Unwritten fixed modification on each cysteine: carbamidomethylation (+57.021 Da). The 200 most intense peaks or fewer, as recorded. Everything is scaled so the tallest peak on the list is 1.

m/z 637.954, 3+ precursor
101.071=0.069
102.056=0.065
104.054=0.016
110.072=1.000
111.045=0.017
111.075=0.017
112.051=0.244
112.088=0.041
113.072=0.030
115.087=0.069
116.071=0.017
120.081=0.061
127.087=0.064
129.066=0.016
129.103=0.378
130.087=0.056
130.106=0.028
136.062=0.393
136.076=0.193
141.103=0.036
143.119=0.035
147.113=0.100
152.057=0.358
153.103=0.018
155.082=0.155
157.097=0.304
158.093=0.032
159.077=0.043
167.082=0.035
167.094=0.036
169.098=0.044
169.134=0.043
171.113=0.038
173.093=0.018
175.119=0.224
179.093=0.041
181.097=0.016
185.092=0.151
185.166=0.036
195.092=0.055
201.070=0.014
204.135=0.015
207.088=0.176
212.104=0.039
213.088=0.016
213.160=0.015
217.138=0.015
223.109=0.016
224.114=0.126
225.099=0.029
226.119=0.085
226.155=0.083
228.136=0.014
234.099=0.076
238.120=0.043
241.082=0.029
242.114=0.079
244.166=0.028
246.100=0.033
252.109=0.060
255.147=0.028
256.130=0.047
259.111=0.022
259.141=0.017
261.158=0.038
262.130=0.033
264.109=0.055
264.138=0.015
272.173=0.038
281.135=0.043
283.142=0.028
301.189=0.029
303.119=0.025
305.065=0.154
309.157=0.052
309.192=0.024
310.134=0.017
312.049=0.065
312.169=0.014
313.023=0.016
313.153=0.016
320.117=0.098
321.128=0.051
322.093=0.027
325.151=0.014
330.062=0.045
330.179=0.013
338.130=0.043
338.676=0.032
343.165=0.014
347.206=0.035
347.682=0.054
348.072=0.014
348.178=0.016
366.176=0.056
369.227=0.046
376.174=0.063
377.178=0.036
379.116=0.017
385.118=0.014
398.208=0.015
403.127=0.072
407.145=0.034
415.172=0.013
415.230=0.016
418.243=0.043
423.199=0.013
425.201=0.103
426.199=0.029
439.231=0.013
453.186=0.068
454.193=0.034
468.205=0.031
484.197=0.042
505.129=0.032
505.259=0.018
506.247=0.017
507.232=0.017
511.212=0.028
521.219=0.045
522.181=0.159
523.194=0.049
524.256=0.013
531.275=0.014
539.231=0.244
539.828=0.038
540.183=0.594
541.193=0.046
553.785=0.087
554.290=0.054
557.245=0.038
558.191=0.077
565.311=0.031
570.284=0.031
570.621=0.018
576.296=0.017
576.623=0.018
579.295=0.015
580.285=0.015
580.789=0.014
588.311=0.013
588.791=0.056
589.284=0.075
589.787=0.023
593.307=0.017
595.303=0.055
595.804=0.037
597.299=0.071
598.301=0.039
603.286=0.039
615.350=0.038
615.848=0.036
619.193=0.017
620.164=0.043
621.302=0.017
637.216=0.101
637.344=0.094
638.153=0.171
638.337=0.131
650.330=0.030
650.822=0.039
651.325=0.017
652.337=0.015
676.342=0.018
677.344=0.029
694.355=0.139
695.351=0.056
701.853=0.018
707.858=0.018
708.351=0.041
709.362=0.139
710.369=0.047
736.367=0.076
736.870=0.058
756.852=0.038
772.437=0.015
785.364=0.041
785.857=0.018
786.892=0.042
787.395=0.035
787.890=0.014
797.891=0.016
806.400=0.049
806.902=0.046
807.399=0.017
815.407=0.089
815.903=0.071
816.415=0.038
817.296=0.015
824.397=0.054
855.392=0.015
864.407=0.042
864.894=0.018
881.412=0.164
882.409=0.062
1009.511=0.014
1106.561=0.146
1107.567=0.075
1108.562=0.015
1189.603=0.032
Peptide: SPGTGPQT(ph)PKGDGSFAATR
How sure: 0.90
Mods: phosphorylation on T8; Calculated monoisotopic mass: 1910.8524 Da; Matched intensity: 23%; Bond coverage: 14 of 18; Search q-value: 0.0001; Protein match: Uncharacterized protein (NCU04059, Q7RZF8); Position in protein: 368-386; Neutral mass: 1910.840 Da
Peak identities: y1 (175.119); y3 (347.206); y4 (418.243); y5 (565.311); y6 (652.337); y7 (709.362); y8 (824.397); y9 (881.412); y10 (1009.511); y10^2 (505.259); y11 (1106.561); y11^2 (553.785); y14^2 (756.852); y15^2 (785.364); y17^2 (864.407); b2 (185.092); b3 (242.114); b4 (343.165); y1-NH3 (158.093); y2-NH3 (259.141); y3-NH3 (330.179); y12-H3PO4 (1189.603); y12-H3PO4^2 (595.303); y14-H3PO4^2 (707.858); y15-H3PO4^2 (736.367); y16-H3PO4^2 (786.892); y17-H3PO4^2 (815.407); y17-H2O^2 (855.392); b2-H2O (167.082); b4-H2O (325.151); b10-H2O^2 (507.232); a2 (157.097); int. PGT-H2O (238.120); int. PGT (256.130); int. GPQ (283.142); int. PGTG (313.153); int. PKGD (398.208); imm(Q) (101.071); imm(R-NH3) (112.088); imm(F) (120.081); y11^2 13C (554.290); y12-H3PO4^2 13C (595.804); y7 13C (710.369); y15-H3PO4^2 13C (736.870); y16-H3PO4^2 13C (787.395); y16-H3PO4^2 13C2 (787.890); y17-H3PO4^2 13C (815.903); y9 13C (882.409); y11 13C (1107.567); y11 13C2 (1108.562)

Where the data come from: The sample derives from Neurospora crassa. Sample details: strain: FGSC 2489; genotype: wild type; medium: Vogel's salts, pre-grown on 2% sucrose; treatment: D-xylose; dose: 2 mM; time: 2 minute; extract: IMAC phosphopeptide enrichment. Proteins were subjected to digestion with trypsin. Spectra were acquired on Q Exactive.